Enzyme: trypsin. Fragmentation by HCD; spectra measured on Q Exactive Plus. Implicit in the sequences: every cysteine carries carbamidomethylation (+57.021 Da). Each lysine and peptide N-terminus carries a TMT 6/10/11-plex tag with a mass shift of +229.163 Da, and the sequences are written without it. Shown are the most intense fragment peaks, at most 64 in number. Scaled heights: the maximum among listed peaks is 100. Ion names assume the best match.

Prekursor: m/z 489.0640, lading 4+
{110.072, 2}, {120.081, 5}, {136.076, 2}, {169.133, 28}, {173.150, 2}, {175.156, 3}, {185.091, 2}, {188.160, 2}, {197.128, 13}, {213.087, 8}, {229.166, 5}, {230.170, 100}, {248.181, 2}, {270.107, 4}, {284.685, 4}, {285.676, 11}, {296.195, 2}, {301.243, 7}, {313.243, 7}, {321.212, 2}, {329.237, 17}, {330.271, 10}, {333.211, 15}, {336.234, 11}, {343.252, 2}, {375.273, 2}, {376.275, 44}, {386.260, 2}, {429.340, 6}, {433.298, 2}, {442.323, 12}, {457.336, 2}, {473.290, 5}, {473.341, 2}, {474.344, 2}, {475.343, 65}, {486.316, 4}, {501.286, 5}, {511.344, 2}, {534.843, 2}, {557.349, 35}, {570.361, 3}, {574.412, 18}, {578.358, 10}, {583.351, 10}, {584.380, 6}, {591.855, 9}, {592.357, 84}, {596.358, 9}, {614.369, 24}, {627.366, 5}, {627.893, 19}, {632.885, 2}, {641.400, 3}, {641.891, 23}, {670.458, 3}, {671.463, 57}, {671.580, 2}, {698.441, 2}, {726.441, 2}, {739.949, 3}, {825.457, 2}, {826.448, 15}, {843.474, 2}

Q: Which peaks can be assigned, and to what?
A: 376.275 -> y1 +K, 475.343 -> y2 +V, 574.412 -> y3 +V, 671.463 -> y4 +P, 336.234 -> y4++, 329.237 -> b1 +V, 442.323 -> b2 +L, 557.349 -> b3 +D, 614.369 -> b4 +G, 826.448 -> b6 +PD, 592.357 -> b7++ +K, 641.891 -> b8++ +V, 739.949 -> b10++ +PV, 457.336 -> y2-H2O, 596.358 -> b4-H2O, 583.351 -> b7-H2O++, 632.885 -> b8-H2O++, 301.243 -> a1, 169.133 -> int VP-CO, 185.091 -> int PD-CO, 197.128 -> int VP, 213.087 -> int PD, 270.107 -> int DGP, 296.195 -> int VPV, 473.290 -> int DK, 627.366 -> int GPDK, 230.170 -> whole tag

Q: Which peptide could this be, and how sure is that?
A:
1. VLDGPDKVPVVK [99%]

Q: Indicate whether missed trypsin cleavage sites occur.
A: Missed after K7; count 1.